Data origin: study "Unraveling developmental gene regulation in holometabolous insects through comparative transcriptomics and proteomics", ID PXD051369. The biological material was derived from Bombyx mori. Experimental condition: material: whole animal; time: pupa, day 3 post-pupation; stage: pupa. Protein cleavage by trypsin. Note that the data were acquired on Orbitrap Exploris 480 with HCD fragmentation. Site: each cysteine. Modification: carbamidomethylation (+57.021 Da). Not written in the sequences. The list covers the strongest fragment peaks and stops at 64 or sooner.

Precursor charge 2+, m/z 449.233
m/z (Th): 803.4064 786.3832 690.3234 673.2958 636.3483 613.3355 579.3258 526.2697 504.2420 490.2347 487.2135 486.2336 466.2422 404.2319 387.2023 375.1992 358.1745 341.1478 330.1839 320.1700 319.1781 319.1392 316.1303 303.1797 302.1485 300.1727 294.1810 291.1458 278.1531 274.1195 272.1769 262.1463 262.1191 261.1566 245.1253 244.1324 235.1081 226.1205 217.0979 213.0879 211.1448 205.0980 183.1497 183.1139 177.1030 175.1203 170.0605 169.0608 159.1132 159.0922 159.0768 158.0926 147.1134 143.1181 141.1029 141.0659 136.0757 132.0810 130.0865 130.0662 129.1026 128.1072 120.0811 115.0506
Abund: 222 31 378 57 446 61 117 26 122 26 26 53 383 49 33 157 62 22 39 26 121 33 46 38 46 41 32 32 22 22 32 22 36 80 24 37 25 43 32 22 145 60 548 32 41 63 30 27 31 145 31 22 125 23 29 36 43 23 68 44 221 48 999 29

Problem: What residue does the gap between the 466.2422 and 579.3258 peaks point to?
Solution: The separation is 113.0836, consistent with leucine or isoleucine (L/I) at residue mass 113.0841.

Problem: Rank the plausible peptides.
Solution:
1) GGFGLFGSR (confidence 0.99)

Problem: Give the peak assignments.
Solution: 175.1203: y_1+ | 466.2422: y_4+ | 579.3258: y_5+ | 636.3483: y_6+ | 115.0506: b_2+ | 262.1191: b_3+ | 319.1392: b_4+ | 158.0926: y_1-NH3+ | 245.1253: y_2-NH3+ | 302.1485: y_3-NH3+ | 291.1458: a_4+ | 120.0811: Imm-F

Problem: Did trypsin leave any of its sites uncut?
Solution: The peptide contains none.